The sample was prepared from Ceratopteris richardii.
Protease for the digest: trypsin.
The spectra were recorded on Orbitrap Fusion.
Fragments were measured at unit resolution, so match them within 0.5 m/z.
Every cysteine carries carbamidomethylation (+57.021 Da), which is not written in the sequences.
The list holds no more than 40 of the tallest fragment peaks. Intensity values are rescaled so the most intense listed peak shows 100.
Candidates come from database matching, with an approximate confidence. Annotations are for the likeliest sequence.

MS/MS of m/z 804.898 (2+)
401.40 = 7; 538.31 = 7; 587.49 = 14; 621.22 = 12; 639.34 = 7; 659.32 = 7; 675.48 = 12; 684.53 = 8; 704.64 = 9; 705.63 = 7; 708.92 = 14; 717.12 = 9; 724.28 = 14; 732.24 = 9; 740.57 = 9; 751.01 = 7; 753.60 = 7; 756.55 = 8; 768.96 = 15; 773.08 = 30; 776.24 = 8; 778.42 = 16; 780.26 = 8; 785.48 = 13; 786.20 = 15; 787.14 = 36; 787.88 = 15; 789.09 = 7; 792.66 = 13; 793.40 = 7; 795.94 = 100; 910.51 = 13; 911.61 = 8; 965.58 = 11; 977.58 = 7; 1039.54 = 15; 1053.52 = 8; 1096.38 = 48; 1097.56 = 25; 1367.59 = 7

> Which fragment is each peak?
538.31 -> y4, 724.28 -> y6, 910.51 -> y8, 1039.54 -> y9, 1096.38 -> y10, 1367.59 -> y13, 684.53 -> y13++, 793.40 -> y7-H2O, 675.48 -> y13-H2O++, 780.26 -> b8-H2O, 1053.52 -> b11-H2O, 795.94 -> parent-H2O++, 911.61 -> y8 13C, 1097.56 -> y10 13C

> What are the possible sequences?
QLTAVGEVSGEEFSR (confidence 0.99)

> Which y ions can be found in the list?
y4, y6, y8, y9, y10 and y13.

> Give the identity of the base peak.
mz=795.94; ion=parent-H2O++; description=the whole peptide after loss of water